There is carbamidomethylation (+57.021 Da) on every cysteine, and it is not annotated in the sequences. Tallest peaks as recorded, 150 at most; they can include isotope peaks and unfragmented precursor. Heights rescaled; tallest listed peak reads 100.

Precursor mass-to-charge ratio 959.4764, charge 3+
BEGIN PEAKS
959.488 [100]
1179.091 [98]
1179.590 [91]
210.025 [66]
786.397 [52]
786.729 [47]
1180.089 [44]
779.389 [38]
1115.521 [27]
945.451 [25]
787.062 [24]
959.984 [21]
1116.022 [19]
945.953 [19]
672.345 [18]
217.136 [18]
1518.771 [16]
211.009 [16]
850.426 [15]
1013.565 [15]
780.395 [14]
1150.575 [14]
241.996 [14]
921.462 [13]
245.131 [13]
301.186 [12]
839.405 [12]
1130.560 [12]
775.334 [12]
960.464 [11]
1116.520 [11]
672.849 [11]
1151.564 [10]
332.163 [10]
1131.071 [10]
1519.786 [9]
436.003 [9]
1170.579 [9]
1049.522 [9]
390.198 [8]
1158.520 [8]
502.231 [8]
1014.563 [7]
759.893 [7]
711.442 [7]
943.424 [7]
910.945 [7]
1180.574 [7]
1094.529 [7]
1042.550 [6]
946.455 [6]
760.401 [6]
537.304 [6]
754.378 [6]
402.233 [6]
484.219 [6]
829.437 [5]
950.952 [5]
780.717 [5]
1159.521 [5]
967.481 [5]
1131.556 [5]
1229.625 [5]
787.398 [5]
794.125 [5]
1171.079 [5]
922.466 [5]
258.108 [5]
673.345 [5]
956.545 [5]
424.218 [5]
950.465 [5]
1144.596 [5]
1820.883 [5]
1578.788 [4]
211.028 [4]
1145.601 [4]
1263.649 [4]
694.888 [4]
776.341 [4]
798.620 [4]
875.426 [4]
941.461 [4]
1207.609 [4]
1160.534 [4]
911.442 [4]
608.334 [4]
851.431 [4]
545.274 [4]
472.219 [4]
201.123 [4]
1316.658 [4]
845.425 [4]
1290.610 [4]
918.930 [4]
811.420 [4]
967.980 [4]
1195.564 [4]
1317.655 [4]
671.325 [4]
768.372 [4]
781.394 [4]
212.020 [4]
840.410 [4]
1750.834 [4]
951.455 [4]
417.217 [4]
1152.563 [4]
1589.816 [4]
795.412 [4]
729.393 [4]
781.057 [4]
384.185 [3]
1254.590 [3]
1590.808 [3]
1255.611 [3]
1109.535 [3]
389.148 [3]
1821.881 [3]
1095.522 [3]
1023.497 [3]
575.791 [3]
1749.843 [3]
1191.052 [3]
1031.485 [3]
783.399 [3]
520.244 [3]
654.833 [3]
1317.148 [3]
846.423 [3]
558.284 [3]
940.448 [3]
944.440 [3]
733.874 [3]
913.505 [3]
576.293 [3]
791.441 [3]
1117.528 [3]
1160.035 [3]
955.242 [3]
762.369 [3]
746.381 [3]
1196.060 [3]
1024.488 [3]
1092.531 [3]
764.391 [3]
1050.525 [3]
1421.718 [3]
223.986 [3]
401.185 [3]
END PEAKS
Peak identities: 1179.091 y22(2+); 1179.590 y22(2+)+i; 786.397 y15-18(2+); 1180.089 y22(2+)+2i; 779.389 y6; 217.136 a2; 1518.771 y14; 850.426 y7; 780.395 y6+i; 1150.575 y10; 921.462 y8; 245.131 b2; 1130.560 y21(2+); 1151.564 y10+i; 332.163 b3; 1131.071 y21(2+)+i; 1519.786 y14+i; 1170.579 y22-17(2+); 1049.522 y9; 390.198 y6(2+); 502.231 b5-18; 759.893 y14(2+); 910.945 y17(2+); 1180.574 y22(2+)+3i; 760.401 y14(2+)+i; 537.304 int. PPTQI; 967.481 y18(2+); 1131.556 y21(2+)+2i; 1229.625 y23(2+); 1171.079 y22-17(2+)+i; 922.466 y8+i; 424.218 int. PPTQ; 1820.883 y17; 1263.649 y11; 875.426 y16(2+); 911.442 y17(2+)+i; 608.334 int. PPTQIA; 851.431 y7+i; 545.274 y4; 201.123 int. LS; 1316.658 y25(2+); 967.980 y18(2+)+i; 1317.655 y25(2+)+2i; 671.325 int. PTQIAC; 781.394 y6+2i; 1750.834 y16+i; 417.217 y3; 1152.563 y10+2i; 1589.816 y15; 795.412 y15(2+); 1590.808 y15+i; 1821.881 y17+i; 575.791 y10(2+); 1749.843 y16; 520.244 b5; 1317.148 y25(2+)+i; 576.293 y10(2+)+i; 1050.525 y9+i; 1421.718 y13; 401.185 b4-18
Matches:
- MLSSTPPTQIACAPSAITQAAPHQQNR (near certain)
PTMs: only the fixed ones; Formula: C120H198N38O40S2; Theoretical neutral mass: 2875.4069 Da; Cleavages seen: 19 of 26; Protein match: Nuclear receptor corepressor 1 (Ncor1, Q60974); Location: 2405-2431; Protein's organism: Mus musculus; Precursor neutral mass: 2875.407 Da; Order not fixed by the main ion series: M1-L2, P7-Q9, S15-A16, P22-H23, Q25-R27

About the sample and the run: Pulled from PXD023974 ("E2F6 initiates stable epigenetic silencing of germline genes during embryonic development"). Organism of origin: Mus musculus. Conditions of this sample: strain: E14TG2a embryonic stem cells; material: nuclear extract; genotype: 3xHA-E2F6 expressing; treatment: anti-HA immunoprecipitation. Mass spectrometer used: Q Exactive Plus.